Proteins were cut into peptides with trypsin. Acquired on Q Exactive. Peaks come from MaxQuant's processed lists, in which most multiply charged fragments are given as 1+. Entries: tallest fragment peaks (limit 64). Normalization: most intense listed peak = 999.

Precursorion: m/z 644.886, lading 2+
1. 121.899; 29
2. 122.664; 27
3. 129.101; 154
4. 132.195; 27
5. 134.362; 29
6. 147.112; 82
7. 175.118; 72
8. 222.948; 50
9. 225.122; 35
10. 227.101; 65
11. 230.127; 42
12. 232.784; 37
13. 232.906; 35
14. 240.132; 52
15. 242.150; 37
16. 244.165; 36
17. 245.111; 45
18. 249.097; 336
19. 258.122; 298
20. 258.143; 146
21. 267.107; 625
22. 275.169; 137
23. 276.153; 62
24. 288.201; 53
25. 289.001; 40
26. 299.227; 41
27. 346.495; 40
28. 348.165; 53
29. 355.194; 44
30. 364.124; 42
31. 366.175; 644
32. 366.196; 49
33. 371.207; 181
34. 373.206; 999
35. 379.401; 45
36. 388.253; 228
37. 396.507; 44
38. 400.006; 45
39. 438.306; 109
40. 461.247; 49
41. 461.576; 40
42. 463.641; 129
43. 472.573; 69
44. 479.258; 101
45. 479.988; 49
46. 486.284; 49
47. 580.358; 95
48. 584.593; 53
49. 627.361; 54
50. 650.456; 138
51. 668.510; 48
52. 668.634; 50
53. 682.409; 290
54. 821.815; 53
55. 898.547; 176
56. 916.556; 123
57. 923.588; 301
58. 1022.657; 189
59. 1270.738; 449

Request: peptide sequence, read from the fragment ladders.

The 2+ precursor at m/z 644.886 corresponds to a neutral mass of 1287.757 Da.

Reading from the C-terminal end, the y series starts at water plus a proton (19.018):
y1 147.112: +128.094 = K
y2 276.153: +129.041 = E
y3 373.206: +97.053 = P
y4 486.284: +113.078 = L/I
y6 682.409: +196.125 = a mass that would fit P + V
y8 923.588: +241.179 = a mass that would fit K + L/I
y9 1022.657: +99.069 = V
Last y -> MH+ (whole peptide): 266.11 = a mass that would fit E + H

b ladder, starting at 1.007 for a proton, read from the N-terminus:
b2 267.107: +266.100 = a mass that would fit E + H
b3 366.175: +99.068 = V
b4 479.258: +113.083 = L/I
b? 916.556: +437.298 = unidentified residues
Delta (MH+ - H2O - last b): 354.20 = unidentified residues

The complement of y 682.409 lies 128.10 from b 479.258: K

Partial sequence: <gap 266.100>VLK<gap 196.125>LPEK. L stands for leucine or isoleucine, which have the same mass.

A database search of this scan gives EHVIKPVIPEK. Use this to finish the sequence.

EH accounts for the 266.100 gap (calc. 266.102).
PV accounts for the 196.125 gap (calc. 196.121).
The peptide's calculated mass is 1287.755 Da.

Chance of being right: 99%
Matched peaks: 129.101 [y1-H2O], 147.112 [y1], 227.101 [internal PE], 249.097 [b2-H2O], 258.143 [y2-H2O], 267.107 [b2], 276.153 [y2], 348.165 [b3-H2O], 355.194 [y3-H2O], 366.175 [b3], 373.206 [y3], 438.306 [internal VIKP], 461.247 [b4-H2O], 479.258 [b4], 486.284 [y4], 580.358 [y10^2], 682.409 [y6], 898.547 [b8-H2O], 916.556 [b8], 923.588 [y8], 1022.657 [y9]